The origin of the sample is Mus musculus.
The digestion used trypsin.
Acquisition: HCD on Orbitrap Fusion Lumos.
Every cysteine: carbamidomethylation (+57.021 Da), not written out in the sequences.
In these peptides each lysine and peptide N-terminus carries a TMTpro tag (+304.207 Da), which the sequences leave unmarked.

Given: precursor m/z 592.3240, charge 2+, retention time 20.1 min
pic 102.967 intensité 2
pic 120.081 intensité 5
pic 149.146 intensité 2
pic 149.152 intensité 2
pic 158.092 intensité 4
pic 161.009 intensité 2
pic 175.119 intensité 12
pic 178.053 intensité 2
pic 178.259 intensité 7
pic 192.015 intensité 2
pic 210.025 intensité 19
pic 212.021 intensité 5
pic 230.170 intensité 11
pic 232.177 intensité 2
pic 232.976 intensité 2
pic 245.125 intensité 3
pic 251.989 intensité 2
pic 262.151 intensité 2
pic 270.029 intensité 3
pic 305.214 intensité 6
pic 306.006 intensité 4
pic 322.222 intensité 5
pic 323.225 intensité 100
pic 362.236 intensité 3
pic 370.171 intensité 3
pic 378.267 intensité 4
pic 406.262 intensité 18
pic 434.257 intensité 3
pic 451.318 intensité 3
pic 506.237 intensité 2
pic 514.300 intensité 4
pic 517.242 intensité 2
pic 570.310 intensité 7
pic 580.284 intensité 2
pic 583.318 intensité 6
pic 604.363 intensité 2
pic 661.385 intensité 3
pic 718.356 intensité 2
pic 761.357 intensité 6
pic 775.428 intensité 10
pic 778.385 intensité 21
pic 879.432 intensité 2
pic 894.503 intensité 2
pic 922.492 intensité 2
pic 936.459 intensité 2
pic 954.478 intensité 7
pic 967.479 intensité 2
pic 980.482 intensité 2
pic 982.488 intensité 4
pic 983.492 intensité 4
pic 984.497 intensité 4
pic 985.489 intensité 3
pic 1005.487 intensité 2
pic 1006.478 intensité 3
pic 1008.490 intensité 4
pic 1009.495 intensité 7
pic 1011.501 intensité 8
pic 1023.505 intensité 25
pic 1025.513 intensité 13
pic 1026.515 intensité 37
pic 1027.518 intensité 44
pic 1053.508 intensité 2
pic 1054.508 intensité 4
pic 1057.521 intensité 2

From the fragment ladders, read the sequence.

Given a precursor m/z of 592.3240 and a charge of 2+, the neutral mass equals 1182.633 Da.

y ions in order from the C-terminus, measured from water plus a proton (19.018):
y1 175.119: +156.101 = R
y2 262.151: +87.032 = S
y? 580.284: +318.133 = a gap (residues unknown)
y? 778.385: +198.101 = perhaps P + T (order unknown)
Last y -> MH+ (whole peptide): 405.26 = T with the terminal +304.21

b series, N-terminal end first, starting from the mass of a proton (1.007):
b1 406.262: +405.255 = T with the terminal +304.21
b3 604.363: +198.101 = perhaps P + T (order unknown)
b4 661.385: +57.022 = G
b5 775.428: +114.043 = N
b6 922.492: +147.064 = F
End of the b ladder to MH+ - H2O: 243.14 = perhaps R + S (order unknown)

The steps fix T<gap 198.101>GNFSR, where a mass stands for residues that they leave open.

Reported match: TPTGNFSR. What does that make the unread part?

- PT: calculated 198.100, observed 198.101
Calculated mass 1182.632 Da; observed 1182.633 Da.

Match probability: 99%
Labelled peaks:
y_1 175.12
y_2 262.15
y_5 580.28
y_7 778.39
b_1 406.26
b_3 604.36
b_4 661.39
b_5 775.43
b_6 922.49
y_1-17 158.09
y_2-17 245.13
y_4-17 506.24
y_7-17 761.36
a_1 378.27
a_6 894.50
p-18(2+) 583.32
internal PTGN 370.17
internal PTGNF 517.24
imm. F 120.08
tag ion 305.21